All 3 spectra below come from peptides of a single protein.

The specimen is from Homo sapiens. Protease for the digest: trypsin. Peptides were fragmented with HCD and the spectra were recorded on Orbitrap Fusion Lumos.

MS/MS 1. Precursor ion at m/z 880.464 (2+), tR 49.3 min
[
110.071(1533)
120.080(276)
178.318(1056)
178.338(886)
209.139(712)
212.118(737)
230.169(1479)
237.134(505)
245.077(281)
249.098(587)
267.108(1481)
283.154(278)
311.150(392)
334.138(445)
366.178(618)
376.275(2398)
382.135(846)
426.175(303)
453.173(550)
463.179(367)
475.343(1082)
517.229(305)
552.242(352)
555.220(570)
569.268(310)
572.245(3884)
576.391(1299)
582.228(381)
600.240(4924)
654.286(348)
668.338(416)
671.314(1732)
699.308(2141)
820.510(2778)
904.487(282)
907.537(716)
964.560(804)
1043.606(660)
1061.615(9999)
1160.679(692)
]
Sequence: FADEHVPGSPFTVK[+229.1629]
How sure: very strong
Marked peaks: 376.275 y1 +K[+229.1629] | 475.343 y2 +V | 576.391 y3 +T | 820.510 y5 +PF | 907.537 y6 +S | 964.560 y7 +G | 1061.615 y8 +P | 1160.679 y9 +V | 334.138 b3 +FAD | 463.179 b4 +E | 600.240 b5 +H | 699.308 b6 +V | 1043.606 y8-H2O | 582.228 b5-H2O | 572.245 a5 | 671.314 a6 | 209.139 internal-HV-CO | 237.134 internal-HV | 245.077 internal-DE | 249.098 internal-EH-H2O | 267.108 internal-EH | 366.178 internal-EHV | 382.135 internal-DEH | 453.173 internal-ADEH | 110.071 H immonium | 120.080 F immonium | 230.169 intact tag

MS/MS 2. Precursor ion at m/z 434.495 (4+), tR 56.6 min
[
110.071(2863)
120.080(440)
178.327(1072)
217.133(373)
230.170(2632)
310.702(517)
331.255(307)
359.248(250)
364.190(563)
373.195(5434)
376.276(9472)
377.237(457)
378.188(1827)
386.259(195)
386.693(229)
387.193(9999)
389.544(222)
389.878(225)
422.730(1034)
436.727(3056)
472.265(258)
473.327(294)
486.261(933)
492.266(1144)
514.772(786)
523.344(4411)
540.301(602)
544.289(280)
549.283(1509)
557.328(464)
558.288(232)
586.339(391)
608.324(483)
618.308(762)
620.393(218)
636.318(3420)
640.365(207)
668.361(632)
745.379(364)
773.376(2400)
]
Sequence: [+229.1629]-FN[+0.9840]GSHVVGSPFK[+229.1629]
How sure: very strong
Marked peaks: 376.276 y1 +K[+229.1629] | 523.344 y2 +F | 620.393 y3 +P | 310.702 y3²⁺ | 377.237 b1 +[+229.1629]-F | 492.266 b2 +N[+0.9840] | 549.283 b3 +G | 636.318 b4 +S | 773.376 b5 +H | 387.193 b5²⁺ | 436.727 b6²⁺ +V | 486.261 b7²⁺ +V | 514.772 b8²⁺ +G | 558.288 b9²⁺ +S | 359.248 y1-NH3 | 618.308 b4-H2O | 378.188 b5-H2O²⁺ | 608.324 a4 | 745.379 a5 | 110.071 H immonium | 120.080 F immonium | 230.170 intact tag

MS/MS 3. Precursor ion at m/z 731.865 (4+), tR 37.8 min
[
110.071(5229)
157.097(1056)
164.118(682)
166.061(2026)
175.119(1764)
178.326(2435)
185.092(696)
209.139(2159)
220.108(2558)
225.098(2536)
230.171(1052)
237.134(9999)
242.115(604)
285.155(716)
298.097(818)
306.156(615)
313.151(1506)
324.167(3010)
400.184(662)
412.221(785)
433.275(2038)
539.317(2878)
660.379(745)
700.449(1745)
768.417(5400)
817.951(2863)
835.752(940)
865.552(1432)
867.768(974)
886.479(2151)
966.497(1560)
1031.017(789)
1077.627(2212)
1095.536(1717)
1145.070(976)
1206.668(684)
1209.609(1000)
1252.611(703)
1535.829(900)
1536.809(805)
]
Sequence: VHSPSGAVEEC[+57.0215]HVSELEPDK[+229.1629]YAVR
How sure: very strong
Marked peaks: 175.119 y1 +R | 865.552 y5 | 433.275 y5²⁺ | 1077.627 y7 +PD | 539.317 y7²⁺ | 1206.668 y8 +E | 660.379 y9²⁺ +L | 1535.829 y11 +SE | 768.417 y11²⁺ | 817.951 y12²⁺ +V | 886.479 y13²⁺ +H | 966.497 y14²⁺ +C[+57.0215] | 1031.017 y15²⁺ +E | 1095.536 y16²⁺ +E | 1145.070 y17²⁺ +V | 1252.611 y20²⁺ +SGA | 867.768 y21³⁺ +P | 237.134 b2 +VH | 324.167 b3 +S | 306.156 b3-H2O | 209.139 a2 | 157.097 internal-SP-CO | 185.092 internal-SP | 225.098 internal-HS | 242.115 internal-PSG | 298.097 internal-C[+57.0215]H | 313.151 internal-PSGA | 412.221 internal-PSGAV | 110.071 H immonium | 230.171 intact tag

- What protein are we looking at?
  Filamin-B (FLNB, O75369).